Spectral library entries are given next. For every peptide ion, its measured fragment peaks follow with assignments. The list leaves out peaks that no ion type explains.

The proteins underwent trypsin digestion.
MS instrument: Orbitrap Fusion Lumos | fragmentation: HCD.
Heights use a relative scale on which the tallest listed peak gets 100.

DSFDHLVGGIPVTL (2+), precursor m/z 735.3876
120.08	3	imm. F
169.13	16	internal PV-CO
197.13	18	internal PV
201.12	4	internal VT
215.14	3	y2-H2O
233.15	39	y2
280.17	7	internal PVT-H2O
298.18	20	internal PVT
411.26	7	y4-H2O
429.27	44	y4
569.79	6	b11 2+
602.22	7	b5
687.31	4	a6
715.31	18	b6
814.38	25	b7
871.40	5	b8
928.42	33	b9
1013.51	22	a10
1023.50	3	b10-H2O
1041.50	100	b10
1138.55	2	b11
1237.63	22	b12
How sure: confident